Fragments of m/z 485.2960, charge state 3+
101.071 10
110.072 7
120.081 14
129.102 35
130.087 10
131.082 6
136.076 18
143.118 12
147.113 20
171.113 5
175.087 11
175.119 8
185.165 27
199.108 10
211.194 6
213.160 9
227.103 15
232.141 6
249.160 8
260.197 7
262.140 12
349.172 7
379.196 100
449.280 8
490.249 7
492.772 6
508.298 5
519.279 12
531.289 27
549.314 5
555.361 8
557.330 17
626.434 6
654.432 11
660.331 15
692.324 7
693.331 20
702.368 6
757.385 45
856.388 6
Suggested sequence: IRLTAVKDPAELK
Assignment confidence: 0.90
Competing matches: none
PTMs: none
Chemical formula: C65H116N18O19
Calculated mass: 1452.8664 Da
Explained intensity: 21%
Backbone bonds with an ion: 5 of 12
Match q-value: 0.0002
Protein: Glyceraldehyde-3-phosphate dehydrogenase (gapA, Q0K700)
Residues: 73-85
Residues whose order the peaks leave open: I1-A5, K7-D8, P9-E11
Marked peaks: 129.102 y1-H2O, 130.087 y1-NH3, 147.113 y1, 260.197 y2, 449.280 b8(2+), 555.361 b5, 557.330 y5, 626.434 a6, 654.432 b6

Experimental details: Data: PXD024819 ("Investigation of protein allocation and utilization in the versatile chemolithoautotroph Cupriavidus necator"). The biological material was derived from Cupriavidus necator H16. The sample: strain: H16 (DSM 428); genome: GCA_000009285.2; material: whole cells; setting: chemostat steady state; medium: minimal medium, ammonium limitation (fructose carbon source); dilution rate: 0.25 per hour. Proteolysis: trypsin. Mass spectrometer: Q Exactive HF. Fragmentation method: HCD.